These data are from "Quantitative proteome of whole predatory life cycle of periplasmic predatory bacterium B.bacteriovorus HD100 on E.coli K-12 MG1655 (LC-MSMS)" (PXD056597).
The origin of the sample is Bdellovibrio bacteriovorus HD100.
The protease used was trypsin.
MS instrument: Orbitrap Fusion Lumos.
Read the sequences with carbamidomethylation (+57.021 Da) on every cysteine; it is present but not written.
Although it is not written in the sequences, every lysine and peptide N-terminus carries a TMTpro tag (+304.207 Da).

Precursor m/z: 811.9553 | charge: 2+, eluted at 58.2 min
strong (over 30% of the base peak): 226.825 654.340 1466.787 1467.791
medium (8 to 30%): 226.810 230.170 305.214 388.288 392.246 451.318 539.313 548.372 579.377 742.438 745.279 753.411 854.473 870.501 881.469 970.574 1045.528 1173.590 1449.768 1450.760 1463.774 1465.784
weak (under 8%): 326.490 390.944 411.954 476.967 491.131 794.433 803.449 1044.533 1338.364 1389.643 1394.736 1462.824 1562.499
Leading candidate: SFDVQYQK (secure, 99%)
Elemental formula: C62[13C]14H117N13[15N]4O21
Theoretical neutral mass: 1621.8961 Da
Mass error: -0.0 ppm
Intensity explained: 31%
Backbone bonds with an ion: 7 of 7
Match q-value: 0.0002
Protein: Adventurous gliding motility protein U (Bd2374, Q6MKL4)
Residues: 467-474
Precursor neutral mass: 1621.896 Da
Explained peaks:
305.21: whole tag
392.25: b1
451.32: y1
539.31: b2
579.38: y2
654.34: b3
742.44: y3
753.41: b4
803.45: precursor-NH3^2
870.50: y4
881.47: b5
1044.53: b6